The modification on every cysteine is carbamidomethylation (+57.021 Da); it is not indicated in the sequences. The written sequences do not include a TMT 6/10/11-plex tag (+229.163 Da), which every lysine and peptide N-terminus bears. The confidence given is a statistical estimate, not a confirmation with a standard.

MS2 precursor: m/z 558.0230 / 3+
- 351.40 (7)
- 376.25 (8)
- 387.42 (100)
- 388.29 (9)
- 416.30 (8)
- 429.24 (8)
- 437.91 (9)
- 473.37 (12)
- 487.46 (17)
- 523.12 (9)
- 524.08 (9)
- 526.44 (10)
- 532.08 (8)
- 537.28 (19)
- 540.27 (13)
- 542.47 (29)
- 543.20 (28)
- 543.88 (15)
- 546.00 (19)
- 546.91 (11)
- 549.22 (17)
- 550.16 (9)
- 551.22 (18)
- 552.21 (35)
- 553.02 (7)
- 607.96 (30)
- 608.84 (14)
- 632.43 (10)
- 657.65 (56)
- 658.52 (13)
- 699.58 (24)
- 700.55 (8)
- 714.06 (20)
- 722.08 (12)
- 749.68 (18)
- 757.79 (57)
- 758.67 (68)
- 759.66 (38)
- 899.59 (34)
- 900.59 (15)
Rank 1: AKDTVQLVIAR
Estimated confidence: secure
Alternative assignments: n/a
Mods: only the fixed ones; Elemental formula: C69[13C]8H136N18[15N]2O20; Theoretical neutral mass: 1671.0449 Da; Precursor error: +1.4 ppm; Intensity explained: 46%; Protein: Multiple PDZ domain protein (MPDZ, O75970); Location: 212-222; Taxon: Homo sapiens; Observed mass: 1671.047 Da; Order not fixed by the main ion series: A1-D3, Q6-L7
Interpreted peaks:
  699.58 y6
  899.59 y8
  387.42 b3 2+
  437.91 b4 2+
  487.46 b5 2+
  607.96 b7 2+
  657.65 b8 2+
  714.06 b9 2+
  749.68 b10 2+
  542.47 b6-H2O 2+
  552.21 precursor-H2O 3+
  700.55 y6 isotope
  900.59 y8 isotope

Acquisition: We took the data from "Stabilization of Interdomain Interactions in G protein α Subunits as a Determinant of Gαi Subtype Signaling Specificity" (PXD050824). Sample organism: Homo sapiens. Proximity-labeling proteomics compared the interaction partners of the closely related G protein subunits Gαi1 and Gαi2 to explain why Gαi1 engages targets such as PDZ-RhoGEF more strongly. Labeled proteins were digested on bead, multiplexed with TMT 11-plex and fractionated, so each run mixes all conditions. Protein digestion was performed with trypsin. The measurements used Orbitrap Fusion as the mass spectrometer and CID for fragmentation. Fragment tolerance: 0.5 m/z.